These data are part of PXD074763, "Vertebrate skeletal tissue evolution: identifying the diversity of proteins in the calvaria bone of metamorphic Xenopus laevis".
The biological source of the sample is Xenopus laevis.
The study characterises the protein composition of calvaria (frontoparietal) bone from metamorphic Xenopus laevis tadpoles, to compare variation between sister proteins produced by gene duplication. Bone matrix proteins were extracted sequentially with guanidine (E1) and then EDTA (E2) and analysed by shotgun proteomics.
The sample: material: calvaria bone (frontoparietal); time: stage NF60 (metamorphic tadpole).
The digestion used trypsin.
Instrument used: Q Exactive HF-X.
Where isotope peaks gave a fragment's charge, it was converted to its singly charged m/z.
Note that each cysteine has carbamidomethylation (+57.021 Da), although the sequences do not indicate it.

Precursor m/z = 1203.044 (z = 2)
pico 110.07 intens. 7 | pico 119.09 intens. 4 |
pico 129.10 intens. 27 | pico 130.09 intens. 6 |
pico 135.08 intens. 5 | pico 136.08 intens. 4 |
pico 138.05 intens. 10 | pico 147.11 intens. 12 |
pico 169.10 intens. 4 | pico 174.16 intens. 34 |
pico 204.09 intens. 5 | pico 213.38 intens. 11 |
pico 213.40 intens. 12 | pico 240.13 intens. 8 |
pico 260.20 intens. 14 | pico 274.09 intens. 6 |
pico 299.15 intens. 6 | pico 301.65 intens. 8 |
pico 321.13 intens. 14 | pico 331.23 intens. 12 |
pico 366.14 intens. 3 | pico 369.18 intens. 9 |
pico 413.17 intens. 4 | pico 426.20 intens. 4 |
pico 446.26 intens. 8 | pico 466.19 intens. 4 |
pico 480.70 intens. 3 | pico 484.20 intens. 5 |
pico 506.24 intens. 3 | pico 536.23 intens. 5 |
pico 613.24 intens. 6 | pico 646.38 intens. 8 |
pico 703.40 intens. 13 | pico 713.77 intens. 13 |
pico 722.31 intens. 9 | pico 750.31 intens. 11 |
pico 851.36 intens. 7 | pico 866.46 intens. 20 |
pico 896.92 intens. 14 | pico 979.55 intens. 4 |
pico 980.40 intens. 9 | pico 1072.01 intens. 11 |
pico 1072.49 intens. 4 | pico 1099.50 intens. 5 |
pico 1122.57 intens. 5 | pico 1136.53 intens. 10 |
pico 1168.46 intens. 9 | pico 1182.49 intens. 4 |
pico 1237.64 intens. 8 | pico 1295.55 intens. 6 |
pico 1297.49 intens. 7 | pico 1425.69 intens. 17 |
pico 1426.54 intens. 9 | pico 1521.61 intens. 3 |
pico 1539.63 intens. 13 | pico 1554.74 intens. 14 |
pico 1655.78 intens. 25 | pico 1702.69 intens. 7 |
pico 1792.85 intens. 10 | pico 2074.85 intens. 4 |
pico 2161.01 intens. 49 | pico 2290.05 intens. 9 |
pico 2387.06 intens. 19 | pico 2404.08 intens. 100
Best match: DEPAAEHTEGMEEIYGSLDAIK (very strong, 99%)
Modifications: none
Backbone bonds with an ion: 18 of 21
Measured neutral mass: 2404.073 Da
Identified fragments: 147.11 = y1 +K; 260.20 = y2 +I; 331.23 = y3 +A; 446.26 = y4 +D; 646.38 = y6 +SL; 703.40 = y7 +G; 866.46 = y8 +Y; 979.55 = y9 +I; 1237.64 = y11 +EE; 1425.69 = y13 +GM; 1554.74 = y14 +E; 1655.78 = y15 +T; 1792.85 = y16 +H; 896.92 = y16^2+; 2161.01 = y20; 2290.05 = y21 +E; 413.17 = b4; 484.20 = b5 +A; 613.24 = b6 +E; 750.31 = b7 +H; 851.36 = b8 +T; 980.40 = b9 +E; 1168.46 = b11 +GM; 1297.49 = b12 +E; 1426.54 = b13 +E; 713.77 = b13^2+; 1539.63 = b14 +I; 1702.69 = b15 +Y; 2074.85 = b19; 129.10 = y1-H2O; 130.09 = y1-NH3; 1072.01 = y20-H2O^2+; 1072.49 = y20-NH3^2+; 1136.53 = y21-H2O^2+; 466.19 = b5-H2O; 1521.61 = b14-H2O; 722.31 = a7; 169.10 = internal PA; 240.13 = internal PAA; 369.18 = internal EPAA; 506.24 = internal PAAEH; 110.07 = imm(H); 136.08 = imm(Y)